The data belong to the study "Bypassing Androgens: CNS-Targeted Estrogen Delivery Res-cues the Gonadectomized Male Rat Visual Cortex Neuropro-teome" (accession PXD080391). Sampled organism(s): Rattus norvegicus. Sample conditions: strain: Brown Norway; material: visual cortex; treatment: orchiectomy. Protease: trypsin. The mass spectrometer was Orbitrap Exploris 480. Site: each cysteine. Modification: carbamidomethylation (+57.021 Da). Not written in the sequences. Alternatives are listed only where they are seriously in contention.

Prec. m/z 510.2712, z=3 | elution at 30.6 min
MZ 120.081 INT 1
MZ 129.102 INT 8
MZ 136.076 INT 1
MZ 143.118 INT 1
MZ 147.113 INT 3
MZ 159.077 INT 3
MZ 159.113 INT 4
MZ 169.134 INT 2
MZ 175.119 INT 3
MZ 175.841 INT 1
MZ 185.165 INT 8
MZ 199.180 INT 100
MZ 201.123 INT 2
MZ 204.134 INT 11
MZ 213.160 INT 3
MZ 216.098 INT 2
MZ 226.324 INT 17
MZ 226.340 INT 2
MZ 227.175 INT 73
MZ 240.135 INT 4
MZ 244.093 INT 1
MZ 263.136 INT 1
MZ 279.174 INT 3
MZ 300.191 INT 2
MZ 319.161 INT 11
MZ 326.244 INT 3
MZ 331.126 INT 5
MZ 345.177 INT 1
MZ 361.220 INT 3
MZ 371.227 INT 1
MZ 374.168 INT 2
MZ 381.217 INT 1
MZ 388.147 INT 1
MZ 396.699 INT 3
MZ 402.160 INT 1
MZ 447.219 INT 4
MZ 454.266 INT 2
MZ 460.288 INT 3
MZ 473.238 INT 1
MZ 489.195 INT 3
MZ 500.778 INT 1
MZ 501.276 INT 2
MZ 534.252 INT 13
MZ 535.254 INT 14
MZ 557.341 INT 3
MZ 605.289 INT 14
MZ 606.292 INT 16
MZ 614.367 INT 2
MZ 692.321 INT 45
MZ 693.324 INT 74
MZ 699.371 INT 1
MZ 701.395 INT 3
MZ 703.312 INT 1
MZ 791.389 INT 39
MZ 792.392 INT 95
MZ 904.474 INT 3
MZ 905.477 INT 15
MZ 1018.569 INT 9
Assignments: {"y1": 175.119, "y3": 361.220, "y4": 460.288, "y5": 557.341, "y5^2": 279.174, "y6": 614.367, "y7": 701.395, "b4": 454.266, "b7": 699.371, "b2-18": 240.135}
Assignment: KEPVSTGESGPVSVR - 90%
Chemical formula: C64H109N19O24
Precursor error: +1.6 ppm
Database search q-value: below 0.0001
Protein's organism: Rattus norvegicus
Neutral mass: 1527.792 Da